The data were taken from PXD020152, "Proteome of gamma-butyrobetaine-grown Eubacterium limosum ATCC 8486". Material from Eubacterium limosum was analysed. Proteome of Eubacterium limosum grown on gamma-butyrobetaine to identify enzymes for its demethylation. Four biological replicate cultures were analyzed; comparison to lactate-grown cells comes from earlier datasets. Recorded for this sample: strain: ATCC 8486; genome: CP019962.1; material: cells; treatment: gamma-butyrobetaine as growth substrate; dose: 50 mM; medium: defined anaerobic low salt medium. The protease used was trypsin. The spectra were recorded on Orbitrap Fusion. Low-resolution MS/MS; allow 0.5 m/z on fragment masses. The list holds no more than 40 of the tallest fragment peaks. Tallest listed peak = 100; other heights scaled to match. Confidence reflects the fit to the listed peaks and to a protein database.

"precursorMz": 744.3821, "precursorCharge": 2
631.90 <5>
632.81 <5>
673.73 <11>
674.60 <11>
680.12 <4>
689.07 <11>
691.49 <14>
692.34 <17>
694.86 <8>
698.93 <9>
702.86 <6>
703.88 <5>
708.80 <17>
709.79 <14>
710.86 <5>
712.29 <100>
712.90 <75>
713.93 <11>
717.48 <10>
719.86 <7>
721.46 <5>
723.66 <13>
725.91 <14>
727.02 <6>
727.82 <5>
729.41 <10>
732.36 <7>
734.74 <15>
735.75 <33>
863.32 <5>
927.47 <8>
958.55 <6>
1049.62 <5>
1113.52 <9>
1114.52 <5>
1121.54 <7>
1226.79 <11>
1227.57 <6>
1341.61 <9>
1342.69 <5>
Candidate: M(+15.99)AGVRPEVAGEIDK, probable, 90%
Mods: oxidation on M1
Chemical formula: C62H106N18O22S
Theoretical neutral mass: 1486.7450 Da
Mass error: +3.1 ppm
Explained intensity: 12%
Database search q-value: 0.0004
Source protein: DUF8180 domain-containing protein (B2M23_08430, A0AAC9QTW2)
Taxon: Eubacterium limosum
Observed mass: 1486.750 Da
Annotation:
- parent-H2O++, 735.75
- b9, 927.47
- b11 or y10, 1113.52
- b13, 1341.61
- b13 M+1, 1342.69